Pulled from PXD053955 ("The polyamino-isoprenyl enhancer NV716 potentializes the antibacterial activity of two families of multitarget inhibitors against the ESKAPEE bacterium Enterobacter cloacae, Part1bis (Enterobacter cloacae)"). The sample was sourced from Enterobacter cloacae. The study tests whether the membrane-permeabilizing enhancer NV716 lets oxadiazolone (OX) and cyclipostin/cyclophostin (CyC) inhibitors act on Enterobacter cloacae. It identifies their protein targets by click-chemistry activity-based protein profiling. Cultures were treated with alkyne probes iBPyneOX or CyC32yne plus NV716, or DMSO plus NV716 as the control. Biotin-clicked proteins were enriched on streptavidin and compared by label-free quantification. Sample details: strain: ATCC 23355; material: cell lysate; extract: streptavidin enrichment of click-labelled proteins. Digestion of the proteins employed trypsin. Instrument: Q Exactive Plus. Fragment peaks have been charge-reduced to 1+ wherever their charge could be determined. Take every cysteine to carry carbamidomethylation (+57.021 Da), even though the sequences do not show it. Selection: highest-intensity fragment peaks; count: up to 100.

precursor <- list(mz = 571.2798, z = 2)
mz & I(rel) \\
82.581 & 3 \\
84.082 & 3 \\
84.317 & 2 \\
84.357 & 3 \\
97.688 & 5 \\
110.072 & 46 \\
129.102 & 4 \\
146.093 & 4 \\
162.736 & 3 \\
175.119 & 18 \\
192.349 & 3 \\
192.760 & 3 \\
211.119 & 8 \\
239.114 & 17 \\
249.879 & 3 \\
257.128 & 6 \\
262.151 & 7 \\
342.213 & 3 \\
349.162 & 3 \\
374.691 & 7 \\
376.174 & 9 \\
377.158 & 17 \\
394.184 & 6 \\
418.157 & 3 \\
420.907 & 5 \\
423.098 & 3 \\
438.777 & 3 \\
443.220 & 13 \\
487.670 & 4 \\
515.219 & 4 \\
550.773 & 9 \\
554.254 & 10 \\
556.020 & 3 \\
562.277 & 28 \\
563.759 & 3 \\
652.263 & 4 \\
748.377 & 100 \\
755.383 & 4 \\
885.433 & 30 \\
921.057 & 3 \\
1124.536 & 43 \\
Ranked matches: {"QQHPQQGYR": "good, 85%"}
Modified residues: none | Calculated monoisotopic mass: 1140.5425 Da | Precursor mass error: +2.3 ppm | Bond coverage: 3 of 8 | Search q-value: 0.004 | Observed mass: 1140.545 Da
Assignments: y1 at 175.12 | y6 at 748.38 | y6++ at 374.69 | y7 at 885.43 | y7++ at 443.22 | b2 at 257.13 | b3 at 394.18 | b2-H2O at 239.11 | b3-H2O at 376.17 | b3-NH3 at 377.16 | precursor-H2O++ at 562.28 | imm H at 110.07